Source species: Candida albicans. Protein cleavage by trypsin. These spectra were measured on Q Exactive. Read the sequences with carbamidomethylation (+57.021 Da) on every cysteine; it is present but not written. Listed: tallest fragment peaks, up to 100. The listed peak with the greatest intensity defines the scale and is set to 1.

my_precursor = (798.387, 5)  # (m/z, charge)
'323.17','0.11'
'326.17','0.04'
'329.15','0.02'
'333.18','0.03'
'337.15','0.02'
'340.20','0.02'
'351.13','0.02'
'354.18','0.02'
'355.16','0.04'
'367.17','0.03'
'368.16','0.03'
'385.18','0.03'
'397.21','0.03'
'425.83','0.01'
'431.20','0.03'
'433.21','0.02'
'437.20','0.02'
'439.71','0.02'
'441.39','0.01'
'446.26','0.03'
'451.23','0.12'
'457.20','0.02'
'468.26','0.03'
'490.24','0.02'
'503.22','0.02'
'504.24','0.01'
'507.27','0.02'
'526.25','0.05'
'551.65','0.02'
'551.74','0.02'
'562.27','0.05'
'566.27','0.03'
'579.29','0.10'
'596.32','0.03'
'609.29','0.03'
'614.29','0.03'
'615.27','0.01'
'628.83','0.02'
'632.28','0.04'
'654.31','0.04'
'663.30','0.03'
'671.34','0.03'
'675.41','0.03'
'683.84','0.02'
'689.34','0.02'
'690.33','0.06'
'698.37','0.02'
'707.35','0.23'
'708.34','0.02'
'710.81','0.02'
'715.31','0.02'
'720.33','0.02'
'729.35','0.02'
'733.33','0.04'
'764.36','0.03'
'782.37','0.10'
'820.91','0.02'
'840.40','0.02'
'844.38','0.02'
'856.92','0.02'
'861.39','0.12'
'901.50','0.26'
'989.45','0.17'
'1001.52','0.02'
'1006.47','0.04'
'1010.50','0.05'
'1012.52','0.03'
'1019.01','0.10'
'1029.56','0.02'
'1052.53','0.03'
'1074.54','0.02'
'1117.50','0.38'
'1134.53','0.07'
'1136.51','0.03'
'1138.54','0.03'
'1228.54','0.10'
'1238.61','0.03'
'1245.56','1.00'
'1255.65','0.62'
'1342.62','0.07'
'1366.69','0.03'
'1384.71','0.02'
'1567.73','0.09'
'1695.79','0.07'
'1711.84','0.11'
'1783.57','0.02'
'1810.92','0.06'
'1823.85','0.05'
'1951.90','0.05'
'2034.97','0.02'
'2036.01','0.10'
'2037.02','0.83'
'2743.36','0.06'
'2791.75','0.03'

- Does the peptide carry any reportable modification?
  No modifications to list.

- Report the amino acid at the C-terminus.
  Lysine (K).

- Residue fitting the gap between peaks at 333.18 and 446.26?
  For a gap of 113.08, the match is leucine or isoleucine (L/I), with residue mass 113.08.

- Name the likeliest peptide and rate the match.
  LHEHDTQQQQPPQQQQPEVAEQQPEQPETKLEGK
Certainty: 99%

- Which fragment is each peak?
  1245.56 is b10, 2037.02 is y18, 1255.65 is y11, 1117.50 is b9, 901.50 is y8, 707.35 is internal PPQQQQ, 989.45 is b8, 451.23 is internal QQPP, 861.39 is b7, 323.17 is internal QPP, 1228.54 is b10-NH3, 1019.01 is y18++, 579.29 is internal PPQQQ, 1567.73 is b13, 1695.79 is b14, 1342.62 is b11, 1810.92 is y16, 2743.36 is y24, 1823.85 is b15, 1951.90 is b16, 526.25 is internal PEVAE, 1010.50 is y18-NH3++, 355.16 is internal QPE, 654.31 is internal PEVAEQ, 632.28 is b5, 326.17 is internal PEV, 733.33 is b6, 446.26 is y4, 367.17 is b6++, 1366.69 is y12-NH3, 385.18 is internal QQQ, 431.20 is b7++, 397.21 is internal PEVA, 675.41 is y6, 663.30 is b11-NH3++, 614.29 is b10-H2O++, 333.18 is y3, 683.84 is y12-NH3++, 820.91 is y14++, 698.37 is internal PETKLE, 1029.56 is y9, 329.15 is internal AEQ, 337.15 is internal QPE-H2O, 457.20 is internal AEQQ, 354.18 is internal QQP, 720.33 is b12++, 715.31 is b6-H2O

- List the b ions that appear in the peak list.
  b5, b6, b7, b8, b9, b10, b11, b12, b13, b14, b15 and b16.

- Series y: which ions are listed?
  y3, y4, y6, y8, y9, y11, y14, y16, y18 and y24.

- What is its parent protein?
  SAP domain family protein (FOB64_005459, A0A8H6F114), residues 34 to 67.

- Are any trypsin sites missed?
  1, located after K30.